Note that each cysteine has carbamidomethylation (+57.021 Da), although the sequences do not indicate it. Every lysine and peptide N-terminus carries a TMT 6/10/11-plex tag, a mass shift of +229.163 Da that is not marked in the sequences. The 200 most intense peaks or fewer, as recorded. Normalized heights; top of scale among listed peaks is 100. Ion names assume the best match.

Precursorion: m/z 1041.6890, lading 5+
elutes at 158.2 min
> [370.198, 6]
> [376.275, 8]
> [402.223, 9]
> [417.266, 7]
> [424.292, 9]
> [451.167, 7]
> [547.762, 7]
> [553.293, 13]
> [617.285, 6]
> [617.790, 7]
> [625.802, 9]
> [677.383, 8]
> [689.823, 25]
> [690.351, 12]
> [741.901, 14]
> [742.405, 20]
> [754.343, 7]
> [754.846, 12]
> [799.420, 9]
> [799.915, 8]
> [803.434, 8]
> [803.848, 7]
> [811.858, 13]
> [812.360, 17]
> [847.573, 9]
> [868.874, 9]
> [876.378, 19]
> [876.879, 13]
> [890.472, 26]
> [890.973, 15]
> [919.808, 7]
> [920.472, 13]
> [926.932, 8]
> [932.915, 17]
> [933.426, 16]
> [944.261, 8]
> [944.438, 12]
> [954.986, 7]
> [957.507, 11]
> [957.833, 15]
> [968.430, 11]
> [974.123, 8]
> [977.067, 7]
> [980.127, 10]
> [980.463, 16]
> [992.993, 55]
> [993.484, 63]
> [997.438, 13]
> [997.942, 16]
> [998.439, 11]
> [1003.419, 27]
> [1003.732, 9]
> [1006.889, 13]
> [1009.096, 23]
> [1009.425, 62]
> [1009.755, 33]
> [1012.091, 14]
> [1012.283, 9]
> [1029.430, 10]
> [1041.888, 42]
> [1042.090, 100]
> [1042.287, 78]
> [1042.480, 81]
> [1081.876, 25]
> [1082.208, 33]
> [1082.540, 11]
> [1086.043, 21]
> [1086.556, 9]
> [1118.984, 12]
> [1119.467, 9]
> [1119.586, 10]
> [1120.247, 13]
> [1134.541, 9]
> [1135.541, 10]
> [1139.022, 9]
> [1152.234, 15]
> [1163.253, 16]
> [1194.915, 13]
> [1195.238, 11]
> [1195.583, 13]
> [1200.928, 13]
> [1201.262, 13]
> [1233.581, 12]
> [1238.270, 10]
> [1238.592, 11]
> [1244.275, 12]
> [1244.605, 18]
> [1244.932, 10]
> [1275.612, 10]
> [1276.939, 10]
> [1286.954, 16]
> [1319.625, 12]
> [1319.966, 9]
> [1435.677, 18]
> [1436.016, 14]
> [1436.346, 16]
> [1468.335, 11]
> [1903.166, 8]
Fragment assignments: 376.275 -> y1, 847.573 -> y3, 424.292 -> y3²⁺, 677.383 -> y7²⁺, 741.901 -> y8²⁺, 799.420 -> y9²⁺, 1134.541 -> y14²⁺, 1194.915 -> y23³⁺, 553.293 -> b3, 690.351 -> b4, 803.434 -> b5, 402.223 -> b5²⁺, 890.472 -> b6, 1135.541 -> b8, 689.823 -> b10²⁺, 754.343 -> b11²⁺, 811.858 -> b12²⁺, 876.378 -> b13²⁺, 932.915 -> b14²⁺, 997.438 -> b15²⁺, 1118.984 -> b17²⁺, 954.986 -> y12-H3PO4²⁺, 742.405 -> y8²⁺ iso1, 754.846 -> b11²⁺ iso1, 799.915 -> y9²⁺ iso1, 812.360 -> b12²⁺ iso1, 876.879 -> b13²⁺ iso1, 997.942 -> b15²⁺ iso1, 998.439 -> b15²⁺ iso2
Match: GHEHLSNMNEEDEIENEIKDDNFELS(+79.97)DENYNDNKK (0.98)
Modified residues: phosphorylation on S26
Error: +1.4 ppm
Bond coverage: 18 of 34
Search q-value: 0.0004
Source protein: Uncharacterized protein (PF3D7_1138700, Q8IHX8)
Location: 269-303
Taxon: Plasmodium falciparum
Precursor neutral mass: 5203.409 Da
Order taken from the database: G1-E3, N7-M8, N9-E10, N16-E17, I18-D21, N22-S26, N29-D32, N33-K34

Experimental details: The sample is from Plasmodium falciparum 3D7. Conditions of this sample: strain: 3D7 DiCre PP7-HA:loxP; material: schizonts (saponin-lysed parasite pellet); medium: RPMI 1640 with Albumax II in human erythrocytes; extract: SMOAC phosphopeptide enrichment, basic reversed-phase fractionation; tmt channels: vehicle (DMSO) vs rapamycin-induced PP7 disruption, 5 each; fraction: fraction 4. Proteolysis: trypsin. Spectra from Orbitrap Eclipse, fragmentation method CID.